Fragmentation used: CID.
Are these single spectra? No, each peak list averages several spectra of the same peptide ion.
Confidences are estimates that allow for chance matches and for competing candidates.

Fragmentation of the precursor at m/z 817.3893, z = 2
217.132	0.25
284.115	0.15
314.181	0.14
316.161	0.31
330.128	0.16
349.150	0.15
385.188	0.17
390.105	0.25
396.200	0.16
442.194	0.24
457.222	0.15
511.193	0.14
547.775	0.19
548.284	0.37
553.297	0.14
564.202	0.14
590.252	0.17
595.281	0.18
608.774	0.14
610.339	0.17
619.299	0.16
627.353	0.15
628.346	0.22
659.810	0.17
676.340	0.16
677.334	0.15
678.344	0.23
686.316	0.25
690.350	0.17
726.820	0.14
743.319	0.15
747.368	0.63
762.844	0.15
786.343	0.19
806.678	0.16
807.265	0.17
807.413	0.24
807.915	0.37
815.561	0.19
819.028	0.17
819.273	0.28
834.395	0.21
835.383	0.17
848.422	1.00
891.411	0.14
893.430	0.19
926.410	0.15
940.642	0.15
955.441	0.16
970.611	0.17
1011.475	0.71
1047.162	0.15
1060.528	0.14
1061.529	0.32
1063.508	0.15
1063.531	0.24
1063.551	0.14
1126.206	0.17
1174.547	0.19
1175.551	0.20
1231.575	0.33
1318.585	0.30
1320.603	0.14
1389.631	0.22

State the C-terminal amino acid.
Residue: arginine (R).

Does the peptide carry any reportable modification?
No, none to report.

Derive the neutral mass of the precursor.
1632.764 Da, where the mass equals 2 times (m/z − 1.00728).

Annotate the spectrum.
y4 548.284; y5 +Q 676.340; y6 +A 747.368; y7 +T 848.422; y8 +Y 1011.475; y9 +Y 1174.547; y10 +G 1231.575; y11 +S 1318.585; y11^2+ 659.810; y12 +A 1389.631; b3 +IMA 316.161; b7 786.343; y12-18^2+ 686.316; b4-18 385.188; b5-18 442.194; a2 217.132; y9 isotope 1175.551

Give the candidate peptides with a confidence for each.
IMASGYYTAQLEMR, probability 99%